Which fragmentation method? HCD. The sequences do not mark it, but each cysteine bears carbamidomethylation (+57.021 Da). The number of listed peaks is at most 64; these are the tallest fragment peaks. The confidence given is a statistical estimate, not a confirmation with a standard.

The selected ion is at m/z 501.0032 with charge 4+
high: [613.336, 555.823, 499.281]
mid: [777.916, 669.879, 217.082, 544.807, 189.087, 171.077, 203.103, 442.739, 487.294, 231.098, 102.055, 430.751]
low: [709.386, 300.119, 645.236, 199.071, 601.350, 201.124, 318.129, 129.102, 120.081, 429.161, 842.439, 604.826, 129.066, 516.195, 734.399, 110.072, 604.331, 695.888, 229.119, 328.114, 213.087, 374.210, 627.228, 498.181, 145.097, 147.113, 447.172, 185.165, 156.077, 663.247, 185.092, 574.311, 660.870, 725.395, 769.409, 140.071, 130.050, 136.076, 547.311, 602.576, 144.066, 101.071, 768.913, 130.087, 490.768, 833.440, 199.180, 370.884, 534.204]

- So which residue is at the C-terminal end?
  Residue: histidine (H).

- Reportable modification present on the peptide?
  Negative.

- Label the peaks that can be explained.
  102.06 [immonium E]; 110.07 [immonium H]; 156.08 [y1+]; 189.09 [a2+]; 199.07 [b2-H2O+]; 201.12 [internal IS]; 203.10 [internal TE-CO]; 213.09 [internal TE-H2O]; 217.08 [b2+]; 229.12 [internal LD]; 231.10 [internal TE]; 300.12 [b3-H2O+]; 318.13 [b3+]; 370.88 [y9+++]; 429.16 [b4-H2O+]; 442.74 [y7++]; 447.17 [b4+]; 490.77 [y8-NH3++]; 499.28 [y8++]; 516.20 [b5-H2O+]; 534.20 [b5+]; 547.31 [y9-NH3++]; 555.82 [y9++]; 604.33 [y10-H2O++]; 604.83 [y10-NH3++]; 613.34 [y10++]; 645.24 [b6-H2O+]; 660.87 [y11-H2O++]; 663.25 [b6+]; 669.88 [y11++]; 725.40 [y12-H2O++]; 734.40 [y12++]; 768.91 [y13-H2O++]; 769.41 [y13-NH3++]; 777.92 [y13++]; 833.44 [y14-H2O++]; 842.44 [y14++]

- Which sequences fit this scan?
  TDTESELDLISRLSREH
Certainty: almost certain